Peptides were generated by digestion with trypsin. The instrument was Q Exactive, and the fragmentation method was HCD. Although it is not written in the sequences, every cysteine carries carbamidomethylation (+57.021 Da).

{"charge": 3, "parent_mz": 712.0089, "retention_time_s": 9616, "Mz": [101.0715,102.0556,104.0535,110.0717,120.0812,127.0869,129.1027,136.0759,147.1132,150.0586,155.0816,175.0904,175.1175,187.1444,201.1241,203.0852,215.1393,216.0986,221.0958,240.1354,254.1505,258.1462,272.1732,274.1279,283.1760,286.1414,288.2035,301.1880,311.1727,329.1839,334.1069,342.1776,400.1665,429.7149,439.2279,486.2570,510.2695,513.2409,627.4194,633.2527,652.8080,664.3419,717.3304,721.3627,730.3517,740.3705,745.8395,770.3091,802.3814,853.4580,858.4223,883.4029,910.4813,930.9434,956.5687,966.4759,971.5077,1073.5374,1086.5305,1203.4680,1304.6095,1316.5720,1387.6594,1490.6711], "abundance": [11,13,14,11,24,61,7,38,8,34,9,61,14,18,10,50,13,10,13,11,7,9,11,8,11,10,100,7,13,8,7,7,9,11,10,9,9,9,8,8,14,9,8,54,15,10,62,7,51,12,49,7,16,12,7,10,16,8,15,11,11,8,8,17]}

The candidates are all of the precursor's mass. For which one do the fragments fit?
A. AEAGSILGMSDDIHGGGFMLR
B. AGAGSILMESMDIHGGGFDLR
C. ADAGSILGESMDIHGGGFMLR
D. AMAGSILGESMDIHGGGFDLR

The answer is AMAGSILGESMDIHGGGFDLR, option D.

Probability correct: 99%
Marked peaks: y2 = 288.2035, y14++ = 745.8395, a2 = 175.0904, y7 = 721.3627, y15++ = 802.3814, b2 = 203.0852, y8 = 858.4223, F immonium = 120.0812, y14 = 1490.6711, y9 = 971.5077, y10 = 1086.5305, M immonium = 104.0535, y1 = 175.1175, y12++ = 652.8080, E immonium = 102.0556, y18++ = 930.9434, y8++ = 429.7149, y12 = 1304.6095, H immonium = 110.0717, internal-GSI-H2O = 240.1354, y19++ = 966.4759, internal-SI = 201.1241, internal-AGS = 216.0986, y6 = 664.3419, b5-H2O = 400.1665, y9++ = 486.2570, internal-GSI = 258.1462, y13++ = 717.3304, internal-AGSI = 329.1839, internal-SMD = 334.1069